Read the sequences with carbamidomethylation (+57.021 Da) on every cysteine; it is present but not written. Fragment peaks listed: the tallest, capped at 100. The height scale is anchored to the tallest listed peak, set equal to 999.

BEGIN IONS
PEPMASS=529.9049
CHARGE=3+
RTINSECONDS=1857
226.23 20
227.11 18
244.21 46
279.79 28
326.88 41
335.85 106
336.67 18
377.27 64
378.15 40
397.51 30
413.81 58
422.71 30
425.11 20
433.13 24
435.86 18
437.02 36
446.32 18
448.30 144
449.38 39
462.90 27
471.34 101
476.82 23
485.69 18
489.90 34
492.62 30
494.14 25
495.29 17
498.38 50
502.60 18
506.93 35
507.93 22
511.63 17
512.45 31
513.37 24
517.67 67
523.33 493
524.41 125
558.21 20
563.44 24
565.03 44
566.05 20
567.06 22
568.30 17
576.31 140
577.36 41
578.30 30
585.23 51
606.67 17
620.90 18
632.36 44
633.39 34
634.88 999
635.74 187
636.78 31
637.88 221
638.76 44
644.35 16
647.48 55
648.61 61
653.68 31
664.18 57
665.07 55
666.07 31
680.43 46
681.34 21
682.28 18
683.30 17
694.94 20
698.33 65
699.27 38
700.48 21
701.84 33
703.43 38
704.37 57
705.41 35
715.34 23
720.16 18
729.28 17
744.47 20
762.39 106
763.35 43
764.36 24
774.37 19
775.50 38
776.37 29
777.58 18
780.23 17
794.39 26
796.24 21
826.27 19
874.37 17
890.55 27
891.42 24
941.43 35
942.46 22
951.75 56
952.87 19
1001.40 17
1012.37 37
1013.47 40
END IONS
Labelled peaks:
y3: 377.27
y4: 448.30
y4 iso1: 449.38
b8++: 471.34
y5: 576.31
y5 iso1: 577.36
b5: 585.23
b6: 698.33
b6 iso1: 699.27
y7: 762.39
y7 iso1: 763.35
y8: 890.55
b8: 941.43
b8 iso1: 942.46
b9: 1012.37
Peptide: AEHCSIQDAQAAMR
How sure: 0.99
Modifications: only the fixed ones
Elemental formula: C62H102N22O23S2
Precursor mass error: -0.1 ppm
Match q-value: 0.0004
Species: Homo sapiens
Precursor neutral mass: 1586.693 Da
Specificity: one end was not made by the enzyme

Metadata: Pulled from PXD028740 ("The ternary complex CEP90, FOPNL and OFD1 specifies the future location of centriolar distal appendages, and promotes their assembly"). organism=Homo sapiens. Sample details: strain: HEK293 Flp-In T-REx; material: centrosome-nucleus complexes; extract: streptavidin pull-down (BioID). Protein digestion was performed with trypsin. Spectra from Orbitrap Fusion, fragmentation method CID. Fragment tolerance: 0.5 m/z.